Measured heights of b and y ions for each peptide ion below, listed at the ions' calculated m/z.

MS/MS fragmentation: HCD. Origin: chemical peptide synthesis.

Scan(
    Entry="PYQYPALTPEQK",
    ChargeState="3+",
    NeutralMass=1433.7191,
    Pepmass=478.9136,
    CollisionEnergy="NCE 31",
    data=[
    (138.089, 0.2, "y2^2"),
    (147.113, 32.3, "y1"),
    (251.137, 17.5, "y4^2"),
    (261.123, 10.1, "b2"),
    (275.171, 8.6, "y2"),
    (301.661, 1.7, "y5^2"),
    (358.203, 0.9, "y6^2"),
    (389.182, 31.8, "b3"),
    (442.248, 8.5, "y8^2"),
    (501.267, 36.7, "y4"),
    (552.245, 41.0, "b4"),
    (602.314, 100.0, "y5"),
    (649.298, 1.1, "b5"),
    (715.398, 31.3, "y6"),
    (720.335, 16.8, "b6"),
    (786.436, 5.2, "y7"),
    (833.419, 3.7, "b7"),
    (883.488, 0.6, "y8"),
    (934.467, 0.3, "b8")
]
)

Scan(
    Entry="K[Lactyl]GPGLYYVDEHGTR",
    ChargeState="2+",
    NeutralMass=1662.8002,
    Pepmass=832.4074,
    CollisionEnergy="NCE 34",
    data=[
    (175.119, 16.2, "y1"),
    (258.145, 10.4, "b2"),
    (276.167, 2.4, "y2"),
    (333.188, 12.3, "y3"),
    (355.198, 9.5, "b3"),
    (412.219, 9.6, "b4"),
    (470.247, 26.5, "y4"),
    (525.303, 11.2, "b5"),
    (570.259, 3.7, "y9^2"),
    (599.290, 34.4, "y5"),
    (626.801, 5.0, "y10^2"),
    (688.366, 5.8, "b6"),
    (694.828, 6.1, "b12^2"),
    (703.839, 25.0, "y12^2"),
    (714.317, 30.8, "y6"),
    (732.349, 6.1, "y13^2"),
    (813.385, 43.2, "y7"),
    (976.448, 78.4, "y8"),
    (1139.512, 100.0, "y9"),
    (1252.596, 19.2, "y10"),
    (1309.617, 22.4, "y11"),
    (1406.670, 26.8, "y12"),
    (1463.691, 15.2, "y13")
]
)

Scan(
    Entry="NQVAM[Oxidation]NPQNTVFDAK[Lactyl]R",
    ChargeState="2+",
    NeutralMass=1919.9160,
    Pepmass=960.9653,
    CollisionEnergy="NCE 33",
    data=[
    (175.119, 59.1, "y1"),
    (243.109, 45.2, "b2"),
    (342.177, 21.2, "b3"),
    (375.235, 20.1, "y2"),
    (413.214, 12.8, "b4"),
    (446.272, 100.0, "y3"),
    (561.299, 28.8, "y4"),
    (708.367, 55.6, "y5"),
    (807.436, 22.5, "y6"),
    (908.484, 26.4, "y7"),
    (1022.527, 32.0, "y8")
]
)

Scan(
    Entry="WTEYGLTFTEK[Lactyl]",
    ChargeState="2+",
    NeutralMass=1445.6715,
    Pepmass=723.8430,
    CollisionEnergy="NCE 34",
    data=[
    (288.134, 36.1, "b2"),
    (449.224, 52.8, "y3"),
    (596.293, 37.4, "y4"),
    (697.340, 70.7, "y5"),
    (867.446, 100.0, "y7"),
    (1030.509, 67.6, "y8"),
    (1159.552, 48.0, "y9"),
    (1260.599, 47.1, "y10")
]
)